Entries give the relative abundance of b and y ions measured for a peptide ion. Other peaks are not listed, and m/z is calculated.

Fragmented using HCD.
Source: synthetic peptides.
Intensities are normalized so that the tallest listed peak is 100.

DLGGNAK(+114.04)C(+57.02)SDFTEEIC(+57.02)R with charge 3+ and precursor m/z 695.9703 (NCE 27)
175.119	7	y1
229.118	100	b2
286.140	9	b3
335.150	17	y2
404.187	4	y6++
448.234	18	y3
457.204	5	b5
477.721	4	y7++
528.241	8	b6
577.276	29	y4
578.751	4	y9++
706.319	44	y5
770.379	8	b7
779.835	14	y11++
815.353	15	y12++
872.375	13	y13++
900.886	8	y14++
929.396	52	y15++
930.410	12	b8
954.435	24	y7
1069.462	10	y8
1132.469	10	b10
1156.494	21	y9
1316.525	22	y10

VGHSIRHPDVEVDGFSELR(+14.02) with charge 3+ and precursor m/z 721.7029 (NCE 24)
500.260	2	b9++
549.794	1	b10++
614.315	4	b11++
663.849	2	b12++
688.838	2	y12++
721.363	13	b13++
722.383	100	y6
787.432	2	b7
823.408	1	b15++
837.410	2	y7
931.445	1	b17++
935.476	3	y16++
936.479	2	y8

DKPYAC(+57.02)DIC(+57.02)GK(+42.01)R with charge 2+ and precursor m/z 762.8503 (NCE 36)
175.119	13	y1
244.129	7	b2
341.182	1	b3
345.224	2	y2
402.246	11	y3
475.713	2	y7++
511.231	1	y8++
562.277	25	y4
592.763	1	y9++
641.289	22	y10++
675.361	44	y5
705.337	5	y11++
790.388	22	y6
950.418	59	y7
1021.455	100	y8
1184.519	61	y9
1281.571	76	y10

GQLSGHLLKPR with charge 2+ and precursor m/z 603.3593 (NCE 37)
175.119	43	y1
186.087	100	b2
272.172	54	y2
299.171	15	b3
382.250	20	y6++
400.267	36	y3
454.277	13	y8++
510.819	14	y9++
513.351	46	y4
626.435	63	y5
763.494	16	y6
820.515	44	y7
907.547	89	y8
1020.631	60	y9

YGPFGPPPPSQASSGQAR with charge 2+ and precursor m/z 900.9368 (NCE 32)
175.119	7	y1
221.092	1	b2
246.156	1	y2
318.145	7	b3
431.236	2	y4
465.213	1	b4
494.744	4	y10++
518.268	1	y5
522.235	8	b5
543.270	47	y11++
591.797	44	y12++
605.300	5	y6
619.287	12	b6
640.323	100	y13++
668.834	7	y14++
676.337	6	y7
716.340	5	b7
790.894	9	y16++
804.396	3	y8
813.393	2	b8
819.405	8	y17++
891.428	5	y9
988.481	16	y10
1085.533	45	y11
1182.586	68	y12
1279.639	58	y13
1336.660	32	y14
1483.729	7	y15